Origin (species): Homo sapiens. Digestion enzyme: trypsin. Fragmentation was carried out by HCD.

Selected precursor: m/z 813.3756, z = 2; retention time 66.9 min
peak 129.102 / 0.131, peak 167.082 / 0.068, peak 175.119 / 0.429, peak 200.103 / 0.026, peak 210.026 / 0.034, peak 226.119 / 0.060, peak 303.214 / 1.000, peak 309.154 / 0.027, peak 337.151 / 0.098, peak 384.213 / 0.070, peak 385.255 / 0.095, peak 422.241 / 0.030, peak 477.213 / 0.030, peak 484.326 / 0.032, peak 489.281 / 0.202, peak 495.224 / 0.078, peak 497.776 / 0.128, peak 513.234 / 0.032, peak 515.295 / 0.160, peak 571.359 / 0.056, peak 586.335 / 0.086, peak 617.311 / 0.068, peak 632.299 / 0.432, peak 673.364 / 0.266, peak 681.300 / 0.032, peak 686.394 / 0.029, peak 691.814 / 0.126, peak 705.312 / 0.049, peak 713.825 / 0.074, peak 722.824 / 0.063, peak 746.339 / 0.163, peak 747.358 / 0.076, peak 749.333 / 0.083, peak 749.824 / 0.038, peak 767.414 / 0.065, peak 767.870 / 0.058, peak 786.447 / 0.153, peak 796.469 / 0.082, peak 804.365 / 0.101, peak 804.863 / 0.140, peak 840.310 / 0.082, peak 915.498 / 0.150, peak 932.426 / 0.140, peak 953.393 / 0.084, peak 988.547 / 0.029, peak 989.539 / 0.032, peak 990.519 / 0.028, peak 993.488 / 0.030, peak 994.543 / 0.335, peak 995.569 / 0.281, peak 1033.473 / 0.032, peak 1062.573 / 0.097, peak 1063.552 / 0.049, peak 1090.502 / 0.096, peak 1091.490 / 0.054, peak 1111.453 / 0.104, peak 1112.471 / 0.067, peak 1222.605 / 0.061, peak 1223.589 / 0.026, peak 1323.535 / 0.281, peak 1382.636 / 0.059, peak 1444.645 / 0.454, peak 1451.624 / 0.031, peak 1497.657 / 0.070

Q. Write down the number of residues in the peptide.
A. It has 13 residues.

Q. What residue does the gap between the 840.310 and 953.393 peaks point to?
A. Between the peaks lies a gap of 113.083, matching leucine or isoleucine (L/I), for which the residue mass is 113.084.

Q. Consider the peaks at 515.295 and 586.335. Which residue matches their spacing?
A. The step is 71.040; alanine (A) has residue mass 71.037 and matches it.

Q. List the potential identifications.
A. KDC[Carbamidomethyl]C[Carbamidomethyl]FEISAPDKR (confidence 99%)

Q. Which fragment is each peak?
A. y1 = 175.119 | y2 = 303.214 | y4 = 515.295 | y5 = 586.335 | y6 = 673.364 | y7 = 786.447 | y8 = 915.498 | y9 = 1062.573 | y10 = 1222.605 | y11 = 1382.636 | y11^2+ = 691.814 | y12 = 1497.657 | y12^2+ = 749.333 | b6 = 840.310 | b7 = 953.393 | b9 = 1111.453 | b11 = 1323.535 | b12 = 1451.624 | b2-H2O = 226.119 | precursor-H2O^2+ = 804.365 | precursor-NH3^2+ = 804.863

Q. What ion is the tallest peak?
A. That's y2 at m/z 303.214, in other words the last 2 residues (KR), charge 1+.

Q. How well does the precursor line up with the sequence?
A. m/z (calc) = 813.3742; error = +1.8 ppm.